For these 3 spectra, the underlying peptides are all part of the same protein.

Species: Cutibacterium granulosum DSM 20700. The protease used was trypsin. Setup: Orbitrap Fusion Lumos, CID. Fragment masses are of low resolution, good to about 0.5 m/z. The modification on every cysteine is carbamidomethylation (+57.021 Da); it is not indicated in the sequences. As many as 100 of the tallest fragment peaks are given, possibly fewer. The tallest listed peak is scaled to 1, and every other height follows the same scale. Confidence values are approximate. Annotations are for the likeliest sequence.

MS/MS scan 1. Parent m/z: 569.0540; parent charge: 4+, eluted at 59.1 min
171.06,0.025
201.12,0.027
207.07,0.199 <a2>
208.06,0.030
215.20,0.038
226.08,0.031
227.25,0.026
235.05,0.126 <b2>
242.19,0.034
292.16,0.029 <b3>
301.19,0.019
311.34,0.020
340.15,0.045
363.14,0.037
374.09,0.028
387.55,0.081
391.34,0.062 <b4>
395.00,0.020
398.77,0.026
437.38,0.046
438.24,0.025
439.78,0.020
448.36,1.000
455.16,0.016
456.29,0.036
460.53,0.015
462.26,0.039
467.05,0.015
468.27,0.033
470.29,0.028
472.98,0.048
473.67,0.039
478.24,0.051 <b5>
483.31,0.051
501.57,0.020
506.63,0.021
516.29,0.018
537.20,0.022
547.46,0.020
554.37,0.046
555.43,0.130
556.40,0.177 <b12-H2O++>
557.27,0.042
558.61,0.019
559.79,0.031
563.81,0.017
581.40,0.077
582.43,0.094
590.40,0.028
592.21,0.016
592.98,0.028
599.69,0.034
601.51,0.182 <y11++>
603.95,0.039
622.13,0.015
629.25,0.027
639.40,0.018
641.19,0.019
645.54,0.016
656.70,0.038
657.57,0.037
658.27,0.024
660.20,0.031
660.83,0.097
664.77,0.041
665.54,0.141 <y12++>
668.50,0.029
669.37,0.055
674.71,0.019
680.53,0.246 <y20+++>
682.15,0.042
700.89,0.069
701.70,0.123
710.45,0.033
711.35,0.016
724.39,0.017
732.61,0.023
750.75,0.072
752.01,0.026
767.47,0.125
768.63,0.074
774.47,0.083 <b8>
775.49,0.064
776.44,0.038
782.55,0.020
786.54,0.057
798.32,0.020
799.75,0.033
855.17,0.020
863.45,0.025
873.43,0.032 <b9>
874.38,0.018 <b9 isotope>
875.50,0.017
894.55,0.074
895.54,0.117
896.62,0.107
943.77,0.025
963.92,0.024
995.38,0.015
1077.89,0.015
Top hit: SFGVSPQAVAQGLQNLHLGGHR
Estimated probability: 99%

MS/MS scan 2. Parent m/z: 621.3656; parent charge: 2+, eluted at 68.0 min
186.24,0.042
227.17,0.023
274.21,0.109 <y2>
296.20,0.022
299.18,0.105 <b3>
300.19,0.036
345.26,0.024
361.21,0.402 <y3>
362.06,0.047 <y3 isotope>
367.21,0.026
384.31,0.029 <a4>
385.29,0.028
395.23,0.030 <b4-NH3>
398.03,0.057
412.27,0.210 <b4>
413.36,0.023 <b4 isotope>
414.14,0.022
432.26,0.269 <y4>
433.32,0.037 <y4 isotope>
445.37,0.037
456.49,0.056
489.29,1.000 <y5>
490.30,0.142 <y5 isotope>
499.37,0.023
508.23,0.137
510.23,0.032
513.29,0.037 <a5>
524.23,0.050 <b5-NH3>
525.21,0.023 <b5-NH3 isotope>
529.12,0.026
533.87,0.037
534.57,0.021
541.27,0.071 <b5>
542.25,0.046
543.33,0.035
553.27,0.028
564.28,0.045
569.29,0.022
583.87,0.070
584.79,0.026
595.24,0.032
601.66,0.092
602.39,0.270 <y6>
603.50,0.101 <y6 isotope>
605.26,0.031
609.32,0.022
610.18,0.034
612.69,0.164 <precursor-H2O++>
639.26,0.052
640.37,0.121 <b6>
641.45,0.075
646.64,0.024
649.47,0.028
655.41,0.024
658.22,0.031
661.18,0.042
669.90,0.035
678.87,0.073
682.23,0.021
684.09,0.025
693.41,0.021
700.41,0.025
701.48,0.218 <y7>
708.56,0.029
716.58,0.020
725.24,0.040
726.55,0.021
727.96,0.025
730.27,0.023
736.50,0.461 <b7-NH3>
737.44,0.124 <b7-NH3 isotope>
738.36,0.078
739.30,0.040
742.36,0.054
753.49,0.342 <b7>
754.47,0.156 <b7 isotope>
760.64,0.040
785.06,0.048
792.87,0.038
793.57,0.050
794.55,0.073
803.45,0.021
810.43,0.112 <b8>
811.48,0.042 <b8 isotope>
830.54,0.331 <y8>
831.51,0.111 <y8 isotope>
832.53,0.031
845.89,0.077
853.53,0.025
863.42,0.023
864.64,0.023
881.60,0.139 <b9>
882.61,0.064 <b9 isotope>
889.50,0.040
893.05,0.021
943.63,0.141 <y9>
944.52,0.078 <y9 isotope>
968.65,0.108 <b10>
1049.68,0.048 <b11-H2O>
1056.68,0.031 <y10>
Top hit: ANLLEVLGASVR
Estimated probability: 99%

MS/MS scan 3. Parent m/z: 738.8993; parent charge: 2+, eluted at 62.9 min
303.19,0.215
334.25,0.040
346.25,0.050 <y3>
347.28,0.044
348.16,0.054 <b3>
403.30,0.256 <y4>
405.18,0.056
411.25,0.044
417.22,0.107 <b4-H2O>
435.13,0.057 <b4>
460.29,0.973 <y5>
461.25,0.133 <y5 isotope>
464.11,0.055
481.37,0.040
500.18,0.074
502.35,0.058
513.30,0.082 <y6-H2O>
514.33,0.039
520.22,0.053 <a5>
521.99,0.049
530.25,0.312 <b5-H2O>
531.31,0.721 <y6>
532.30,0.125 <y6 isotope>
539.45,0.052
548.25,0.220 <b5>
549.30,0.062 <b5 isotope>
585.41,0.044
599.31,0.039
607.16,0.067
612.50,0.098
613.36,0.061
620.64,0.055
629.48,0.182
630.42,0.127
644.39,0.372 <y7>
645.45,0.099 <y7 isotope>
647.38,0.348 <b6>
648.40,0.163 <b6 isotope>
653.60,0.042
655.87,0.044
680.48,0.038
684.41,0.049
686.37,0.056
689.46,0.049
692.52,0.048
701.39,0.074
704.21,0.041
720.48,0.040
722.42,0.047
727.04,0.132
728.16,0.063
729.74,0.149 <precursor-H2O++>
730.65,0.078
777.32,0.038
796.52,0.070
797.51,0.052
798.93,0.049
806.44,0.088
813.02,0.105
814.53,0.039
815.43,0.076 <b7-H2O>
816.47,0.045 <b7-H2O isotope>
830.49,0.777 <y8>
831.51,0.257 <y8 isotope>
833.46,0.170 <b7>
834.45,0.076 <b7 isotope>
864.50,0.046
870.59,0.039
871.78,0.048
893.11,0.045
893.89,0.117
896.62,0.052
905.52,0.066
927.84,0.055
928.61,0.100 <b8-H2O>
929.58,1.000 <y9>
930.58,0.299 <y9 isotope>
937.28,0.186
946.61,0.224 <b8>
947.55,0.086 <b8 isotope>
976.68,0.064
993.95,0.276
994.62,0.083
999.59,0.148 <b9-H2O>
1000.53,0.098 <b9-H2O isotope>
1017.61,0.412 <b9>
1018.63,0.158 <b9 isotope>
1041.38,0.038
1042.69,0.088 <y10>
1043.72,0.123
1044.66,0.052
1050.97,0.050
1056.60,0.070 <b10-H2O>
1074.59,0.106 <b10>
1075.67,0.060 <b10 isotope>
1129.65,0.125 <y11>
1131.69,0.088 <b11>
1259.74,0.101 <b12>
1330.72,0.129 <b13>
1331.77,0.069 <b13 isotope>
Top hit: AFESIVWIAGGQAK
Estimated probability: 99%

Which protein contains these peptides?
UDP-N-acetylmuramoylalanine--D-glutamate ligase (murD, A0A9X5LUX9).

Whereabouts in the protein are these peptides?
ANLLEVLGASVR (63-74), SFGVSPQAVAQGLQNLHLGGHR (326-347), AFESIVWIAGGQAK (377-390).

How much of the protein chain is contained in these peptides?
The sequence coverage is 48 of 500 residues, equal to 10%.